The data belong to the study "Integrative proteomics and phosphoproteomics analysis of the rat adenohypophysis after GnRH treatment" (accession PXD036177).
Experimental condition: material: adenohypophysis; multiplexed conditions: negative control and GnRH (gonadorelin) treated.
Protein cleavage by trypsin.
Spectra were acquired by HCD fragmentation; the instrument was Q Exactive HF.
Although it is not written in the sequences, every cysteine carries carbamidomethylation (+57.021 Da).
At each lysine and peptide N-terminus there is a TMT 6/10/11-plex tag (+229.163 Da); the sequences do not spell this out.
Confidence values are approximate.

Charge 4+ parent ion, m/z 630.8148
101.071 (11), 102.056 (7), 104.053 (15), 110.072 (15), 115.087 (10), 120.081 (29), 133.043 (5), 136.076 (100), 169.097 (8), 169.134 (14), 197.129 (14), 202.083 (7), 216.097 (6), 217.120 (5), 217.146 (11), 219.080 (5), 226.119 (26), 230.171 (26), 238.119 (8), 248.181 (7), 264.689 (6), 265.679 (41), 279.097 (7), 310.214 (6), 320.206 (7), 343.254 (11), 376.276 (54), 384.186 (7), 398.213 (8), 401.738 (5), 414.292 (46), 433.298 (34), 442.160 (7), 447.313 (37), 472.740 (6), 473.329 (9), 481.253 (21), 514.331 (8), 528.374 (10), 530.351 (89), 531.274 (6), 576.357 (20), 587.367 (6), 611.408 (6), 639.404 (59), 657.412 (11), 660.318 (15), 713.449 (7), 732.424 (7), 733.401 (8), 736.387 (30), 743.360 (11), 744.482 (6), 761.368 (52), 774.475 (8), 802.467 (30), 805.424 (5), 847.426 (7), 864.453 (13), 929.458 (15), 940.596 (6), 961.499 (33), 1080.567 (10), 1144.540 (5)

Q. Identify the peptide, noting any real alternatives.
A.
1) IAPQYYDMSNFPQCEAK - confident

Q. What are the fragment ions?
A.
101.071,immonium Q
102.056,immonium E
104.053,immonium M
120.081,immonium F
133.043,immonium C(cam)
136.076,immonium Y
169.097,internal AP
202.083,internal SN
219.080,internal MS
226.119,internal PQ
230.171,whole tag
279.097,internal YD
343.254,b1
376.276,y1
414.292,b2
442.160,internal YYD
447.313,y2
472.740,y6-NH3^2
481.253,y6^2
576.357,y3
611.408,a4
639.404,b4
736.387,y4
774.475,a5
802.467,b5
847.426,y5-NH3
864.453,y5
961.499,y6
1080.567,b7

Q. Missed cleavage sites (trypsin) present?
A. None were missed.

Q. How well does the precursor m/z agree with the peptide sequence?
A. m/z calculated: 630.8130. Resulting error: +2.8 ppm.